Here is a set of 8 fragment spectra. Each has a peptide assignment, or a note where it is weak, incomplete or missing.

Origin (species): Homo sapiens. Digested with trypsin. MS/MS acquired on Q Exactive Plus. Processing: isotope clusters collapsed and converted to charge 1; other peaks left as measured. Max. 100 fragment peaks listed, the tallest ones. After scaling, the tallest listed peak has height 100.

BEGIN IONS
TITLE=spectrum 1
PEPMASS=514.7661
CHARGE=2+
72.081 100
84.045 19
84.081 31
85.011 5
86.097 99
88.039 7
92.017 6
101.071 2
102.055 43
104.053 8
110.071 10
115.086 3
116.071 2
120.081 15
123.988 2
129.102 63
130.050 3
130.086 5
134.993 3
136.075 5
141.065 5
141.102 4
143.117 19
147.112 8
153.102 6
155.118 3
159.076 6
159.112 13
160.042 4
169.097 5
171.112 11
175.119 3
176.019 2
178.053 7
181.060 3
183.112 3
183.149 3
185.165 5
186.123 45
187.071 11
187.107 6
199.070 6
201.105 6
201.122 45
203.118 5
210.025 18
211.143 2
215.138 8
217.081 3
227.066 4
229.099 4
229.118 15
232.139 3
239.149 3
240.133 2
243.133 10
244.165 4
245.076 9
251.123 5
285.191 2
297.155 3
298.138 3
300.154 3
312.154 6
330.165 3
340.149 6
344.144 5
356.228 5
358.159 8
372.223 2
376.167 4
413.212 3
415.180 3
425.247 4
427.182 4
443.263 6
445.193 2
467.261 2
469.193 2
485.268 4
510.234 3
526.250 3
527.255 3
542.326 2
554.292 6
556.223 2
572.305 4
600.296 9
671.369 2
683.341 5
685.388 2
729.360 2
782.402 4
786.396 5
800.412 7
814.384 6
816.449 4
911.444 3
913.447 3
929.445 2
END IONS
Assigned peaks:
mz,ion
72.081,imm V
84.045,imm E-H2O
84.081,imm K-NH3
88.039,imm D
102.055,imm E
116.071,y1
183.112,b2-NH3
215.138,y2
239.149,b3-H2O
240.133,b3-NH3
312.154,y3-H2O
330.165,y3
467.261,b5-H2O
485.268,b5
526.250,y5-H2O
572.305,a6
600.296,b6
786.396,a8
814.384,b8
913.447,b9
Best match: AKGEVDVDVP [0.60]

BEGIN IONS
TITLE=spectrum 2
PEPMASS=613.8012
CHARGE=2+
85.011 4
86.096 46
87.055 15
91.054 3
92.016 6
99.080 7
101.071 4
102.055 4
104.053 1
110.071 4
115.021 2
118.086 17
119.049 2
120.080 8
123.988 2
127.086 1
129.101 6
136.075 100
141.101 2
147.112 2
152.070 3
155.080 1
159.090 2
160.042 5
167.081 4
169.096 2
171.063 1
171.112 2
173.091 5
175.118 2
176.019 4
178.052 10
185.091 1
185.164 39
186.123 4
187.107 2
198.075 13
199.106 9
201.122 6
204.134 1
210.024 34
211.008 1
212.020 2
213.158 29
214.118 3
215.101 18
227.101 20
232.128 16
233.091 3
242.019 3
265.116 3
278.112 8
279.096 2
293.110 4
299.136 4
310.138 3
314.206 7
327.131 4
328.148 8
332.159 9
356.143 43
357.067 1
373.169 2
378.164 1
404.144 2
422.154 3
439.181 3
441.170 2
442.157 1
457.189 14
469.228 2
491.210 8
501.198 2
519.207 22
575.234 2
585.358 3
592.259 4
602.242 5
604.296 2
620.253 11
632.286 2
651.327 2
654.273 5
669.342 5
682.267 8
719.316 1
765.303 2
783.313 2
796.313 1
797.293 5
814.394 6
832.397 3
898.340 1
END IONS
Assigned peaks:
mz,ion
86.096,imm L/I
87.055,imm N
102.055,imm E
118.086,y1
136.075,imm Y
171.112,internal TP-CO
185.164,a2
199.106,internal TP
201.122,internal VT
213.158,b2
214.118,y2-H2O
215.101,y2-NH3
227.101,internal PE
232.128,y2
265.116,internal EY-CO
278.112,internal YN
293.110,internal EY
299.136,internal YY-CO
310.138,internal TPE-H2O
314.206,b3
327.131,internal YY
328.148,internal TPE
356.143,internal PEE
378.164,y3-NH3
404.144,internal EEY-H2O
422.154,internal EEY
457.189,internal TPEE
519.207,internal PEEY
651.327,b6-H2O
669.342,b6
682.267,internal PEEYY
796.313,internal PEEYYN
814.394,b7-H2O
832.397,b7
Best match: IVTPEEYYNV [0.99]

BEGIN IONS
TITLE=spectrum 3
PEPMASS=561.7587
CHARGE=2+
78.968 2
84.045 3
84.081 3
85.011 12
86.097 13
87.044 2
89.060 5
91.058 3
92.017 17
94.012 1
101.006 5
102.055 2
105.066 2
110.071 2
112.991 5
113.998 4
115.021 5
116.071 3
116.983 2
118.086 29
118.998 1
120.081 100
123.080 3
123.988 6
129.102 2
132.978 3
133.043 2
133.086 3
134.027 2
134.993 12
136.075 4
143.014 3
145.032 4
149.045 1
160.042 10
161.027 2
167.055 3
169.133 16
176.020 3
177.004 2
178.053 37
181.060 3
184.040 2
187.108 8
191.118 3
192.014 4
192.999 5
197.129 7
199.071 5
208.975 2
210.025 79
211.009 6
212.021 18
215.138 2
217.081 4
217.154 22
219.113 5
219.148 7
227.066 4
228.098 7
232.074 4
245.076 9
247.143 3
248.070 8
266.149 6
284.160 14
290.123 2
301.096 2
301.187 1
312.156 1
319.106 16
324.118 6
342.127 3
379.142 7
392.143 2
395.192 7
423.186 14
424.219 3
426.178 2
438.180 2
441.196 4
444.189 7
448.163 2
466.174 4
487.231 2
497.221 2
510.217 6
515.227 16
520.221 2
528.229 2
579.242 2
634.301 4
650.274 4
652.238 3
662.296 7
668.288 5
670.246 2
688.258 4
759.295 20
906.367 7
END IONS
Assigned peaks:
mz,ion
84.045,imm E-H2O
102.055,a1
118.086,y1
120.081,imm F
133.043,imm C(cam)
217.081,a2
217.154,y2
227.066,b2-H2O
245.076,b2
266.149,internal PVS-H2O
284.160,internal PVS
301.096,internal SC(+57.02)A-H2O
312.156,internal DPV
319.106,internal SC(+57.02)A
324.118,b3-H2O
342.127,b3
379.142,internal C(+57.02)AF
423.186,b4-H2O
441.196,b4
444.189,internal PVSC(+57.02)
466.174,internal SC(+57.02)AF
510.217,b5-H2O
515.227,internal PVSC(+57.02)A
528.229,b5
662.296,internal PVSC(+57.02)AF
670.246,b6-H2O
688.258,b6
759.295,b7
906.367,b8
Best match: EDPVSC(+57.02)AFVV [0.99]

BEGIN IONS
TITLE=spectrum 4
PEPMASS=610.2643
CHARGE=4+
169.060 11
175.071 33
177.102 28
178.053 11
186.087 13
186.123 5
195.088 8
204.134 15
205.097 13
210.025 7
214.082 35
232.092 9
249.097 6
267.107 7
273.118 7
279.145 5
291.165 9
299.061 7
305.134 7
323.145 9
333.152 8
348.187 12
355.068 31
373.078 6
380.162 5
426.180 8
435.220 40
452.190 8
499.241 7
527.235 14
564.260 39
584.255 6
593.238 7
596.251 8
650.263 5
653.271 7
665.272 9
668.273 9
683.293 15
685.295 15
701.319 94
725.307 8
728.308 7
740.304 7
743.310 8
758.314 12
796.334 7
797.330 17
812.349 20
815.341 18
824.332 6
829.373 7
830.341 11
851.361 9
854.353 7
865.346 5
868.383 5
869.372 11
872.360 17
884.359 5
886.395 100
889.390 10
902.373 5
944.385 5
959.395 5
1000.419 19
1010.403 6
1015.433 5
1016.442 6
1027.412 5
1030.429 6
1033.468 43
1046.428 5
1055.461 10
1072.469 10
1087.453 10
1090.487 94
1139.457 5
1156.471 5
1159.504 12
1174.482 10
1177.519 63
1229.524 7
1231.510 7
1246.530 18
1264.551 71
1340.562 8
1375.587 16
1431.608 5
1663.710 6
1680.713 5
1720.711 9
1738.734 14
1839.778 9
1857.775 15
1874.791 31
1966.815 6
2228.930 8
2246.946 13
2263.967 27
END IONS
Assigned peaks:
mz,ion
175.071,b2
177.102,internal GF-CO
186.087,internal GQ
186.123,y2-H2O
195.088,internal HG
204.134,y2
205.097,internal GF
214.082,b3-H2O
232.092,b3
249.097,internal HE-H2O
267.107,internal HE
273.118,internal SGQ
291.165,y3
323.145,internal GQH
333.152,internal FGQ
348.187,y4
435.220,y5
452.190,internal GQHE
564.260,y6
683.293,b7-H2O
701.319,y7
740.304,b8-H2O
758.314,b8
796.334,b18-H2O²⁺
812.349,y8-NH3
829.373,y8
868.383,y9-H2O
884.359,b10-H2O
886.395,y9
902.373,b10
1016.442,y10-NH3
1033.468,y10
1046.428,b12
1072.469,y11-H2O
1090.487,y11
1156.471,b13-H2O
1159.504,y12-H2O
1174.482,b13
1177.519,y12
1246.530,y13-H2O
1264.551,y13
1375.587,y14-NH3
1431.608,y15-H2O
1680.713,y18
1874.791,b20
2246.946,y24-NH3
2263.967,y24
Best match: SSGFGQHGSGSGQSSGFGQHESGSGK [0.90]; SSGFGQHGGSSGQSSGFGQHESGSGK [0.10]
The order of two neighbouring residues is in doubt.

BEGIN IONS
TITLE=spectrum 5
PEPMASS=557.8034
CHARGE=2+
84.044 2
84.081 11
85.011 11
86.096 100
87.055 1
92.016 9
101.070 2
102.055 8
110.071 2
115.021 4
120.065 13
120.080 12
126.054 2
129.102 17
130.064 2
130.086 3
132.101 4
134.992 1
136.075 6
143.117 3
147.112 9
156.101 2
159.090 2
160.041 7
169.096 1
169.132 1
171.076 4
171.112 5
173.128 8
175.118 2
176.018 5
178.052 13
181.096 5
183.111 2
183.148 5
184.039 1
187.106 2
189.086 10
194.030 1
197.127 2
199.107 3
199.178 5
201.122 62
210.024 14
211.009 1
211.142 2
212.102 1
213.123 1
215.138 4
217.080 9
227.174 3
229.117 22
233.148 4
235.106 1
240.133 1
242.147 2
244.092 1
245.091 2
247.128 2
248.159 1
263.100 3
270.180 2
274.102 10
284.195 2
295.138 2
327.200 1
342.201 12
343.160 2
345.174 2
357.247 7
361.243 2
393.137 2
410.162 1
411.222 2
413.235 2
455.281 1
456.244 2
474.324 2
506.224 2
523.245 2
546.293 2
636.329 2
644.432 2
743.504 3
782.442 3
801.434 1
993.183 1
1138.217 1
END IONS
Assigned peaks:
mz,ion
86.096,imm L/I
87.055,imm N
102.055,y1-H2O
120.065,y1
171.112,internal PT-CO
181.096,internal PT-H2O
199.107,internal PT
199.178,internal II-CO
201.122,a2
212.102,internal NP
215.138,y2-H2O
227.174,internal II
229.117,b2
233.148,y2
342.201,b3
343.160,internal LDN
413.235,y4-H2O
455.281,b4
456.244,internal ILDN
Best match: DIILDNPTLT [0.98]

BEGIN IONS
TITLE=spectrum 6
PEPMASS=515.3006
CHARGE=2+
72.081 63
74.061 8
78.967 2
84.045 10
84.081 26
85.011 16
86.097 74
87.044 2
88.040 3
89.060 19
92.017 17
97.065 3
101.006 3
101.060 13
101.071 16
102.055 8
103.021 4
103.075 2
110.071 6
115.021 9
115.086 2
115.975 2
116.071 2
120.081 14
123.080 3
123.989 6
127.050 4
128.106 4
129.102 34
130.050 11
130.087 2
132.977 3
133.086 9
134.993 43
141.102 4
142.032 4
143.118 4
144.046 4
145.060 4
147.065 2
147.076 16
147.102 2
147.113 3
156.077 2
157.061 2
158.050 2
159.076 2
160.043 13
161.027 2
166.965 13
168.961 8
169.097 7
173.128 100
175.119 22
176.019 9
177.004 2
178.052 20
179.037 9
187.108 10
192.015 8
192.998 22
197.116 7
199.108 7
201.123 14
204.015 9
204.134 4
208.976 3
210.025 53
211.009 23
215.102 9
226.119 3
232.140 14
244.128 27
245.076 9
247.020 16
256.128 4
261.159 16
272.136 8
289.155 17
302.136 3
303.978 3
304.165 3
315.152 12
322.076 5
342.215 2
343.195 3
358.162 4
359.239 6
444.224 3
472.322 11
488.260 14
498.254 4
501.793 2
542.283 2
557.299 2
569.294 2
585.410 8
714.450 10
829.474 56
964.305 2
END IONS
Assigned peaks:
mz,ion
72.081,imm V
74.061,a1
84.045,imm E-H2O
86.097,imm L/I
88.040,imm D
102.055,imm E
173.128,a2
175.119,y1
201.123,b2
342.215,y3-NH3
358.162,internal DEL
359.239,y3
472.322,y4
585.410,y5
714.450,y6
829.474,y7
Best match: TVDELLAIR [0.90]

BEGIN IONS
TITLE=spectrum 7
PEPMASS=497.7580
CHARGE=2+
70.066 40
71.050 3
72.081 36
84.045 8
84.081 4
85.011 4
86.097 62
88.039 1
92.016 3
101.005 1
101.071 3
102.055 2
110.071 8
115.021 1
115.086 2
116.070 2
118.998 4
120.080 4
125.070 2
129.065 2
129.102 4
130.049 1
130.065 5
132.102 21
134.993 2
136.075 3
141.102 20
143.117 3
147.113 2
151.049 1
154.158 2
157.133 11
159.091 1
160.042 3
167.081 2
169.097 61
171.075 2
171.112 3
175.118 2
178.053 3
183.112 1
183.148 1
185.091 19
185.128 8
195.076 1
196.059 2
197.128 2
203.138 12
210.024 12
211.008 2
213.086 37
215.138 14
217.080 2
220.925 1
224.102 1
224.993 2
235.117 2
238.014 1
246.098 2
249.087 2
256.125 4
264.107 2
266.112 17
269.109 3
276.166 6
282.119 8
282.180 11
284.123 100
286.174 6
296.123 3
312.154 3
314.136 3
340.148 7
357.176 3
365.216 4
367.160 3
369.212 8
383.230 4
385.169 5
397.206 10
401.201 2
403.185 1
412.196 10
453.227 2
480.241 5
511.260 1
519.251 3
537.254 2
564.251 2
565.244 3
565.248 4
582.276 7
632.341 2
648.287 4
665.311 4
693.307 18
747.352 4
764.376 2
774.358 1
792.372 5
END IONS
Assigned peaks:
mz,ion
70.066,imm P
72.081,imm V
84.045,imm Q-NH3
86.097,imm L/I
101.071,imm Q
110.071,imm H
132.102,y1
159.091,imm W
185.128,y2-H2O
203.138,y2
264.107,b3-H2O
282.119,b3
412.196,internal PWQ
537.254,a5
565.248,b5
665.311,a6
693.307,b6
764.376,a7
774.358,b7-H2O
792.372,b7
Best match: GSHPWQVAL [0.50]

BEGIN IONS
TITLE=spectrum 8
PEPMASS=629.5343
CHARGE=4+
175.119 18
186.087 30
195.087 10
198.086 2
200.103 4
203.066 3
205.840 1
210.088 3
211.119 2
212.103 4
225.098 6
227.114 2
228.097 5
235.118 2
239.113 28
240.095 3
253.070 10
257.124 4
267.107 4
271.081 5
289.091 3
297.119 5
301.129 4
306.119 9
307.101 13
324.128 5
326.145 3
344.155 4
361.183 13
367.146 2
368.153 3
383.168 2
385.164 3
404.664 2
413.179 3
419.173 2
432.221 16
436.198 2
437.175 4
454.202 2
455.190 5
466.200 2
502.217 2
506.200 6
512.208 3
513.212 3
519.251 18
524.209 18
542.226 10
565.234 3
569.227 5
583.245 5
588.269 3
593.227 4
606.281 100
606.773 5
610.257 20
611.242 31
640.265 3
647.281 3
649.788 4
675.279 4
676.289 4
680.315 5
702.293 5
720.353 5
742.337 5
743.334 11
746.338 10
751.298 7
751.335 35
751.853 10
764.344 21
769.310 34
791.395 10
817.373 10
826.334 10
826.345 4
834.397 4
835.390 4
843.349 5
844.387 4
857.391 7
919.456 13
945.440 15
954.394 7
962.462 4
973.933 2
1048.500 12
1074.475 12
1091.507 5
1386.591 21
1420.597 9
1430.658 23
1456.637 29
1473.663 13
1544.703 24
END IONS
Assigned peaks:
mz,ion
175.119,y1
186.087,internal GQ
200.103,internal QA
211.119,a2
225.098,internal SH
228.097,b4²⁺
239.113,b2
257.124,internal GQA
267.107,internal HE
344.155,y3-NH3
361.183,y3
368.153,b3
383.168,internal ASSH
413.179,b8-H2O²⁺
432.221,y4
437.175,b4-H2O
455.190,b4
466.200,internal HEQA
513.212,b10-NH3²⁺
519.251,y5
524.209,b5-H2O
542.226,b5
588.269,y6-H2O
606.281,y6
611.242,b6-H2O
649.788,y12-NH3²⁺
746.338,y7-NH3
764.344,y15-NH3²⁺
769.310,b7-NH3
817.373,y8-NH3
826.334,b8-NH3
834.397,y8
843.349,b8
945.440,y9-NH3
954.394,b9-NH3
962.462,y9
1074.475,y21²⁺
1091.507,y10
1456.637,y14-NH3
1473.663,y14
1544.703,y15
Best match: HTESSSR(+0.98)GQAASSHEQAR(+0.98)SSAGER [0.65]; HTESSSRGQ(+0.98)AASSHEQ(+0.98)ARSSAGER [0.15]; HTESSSR(+0.98)GQAASSHEQ(+0.98)ARSSAGER [0.05]
These differ only in where the modification sits.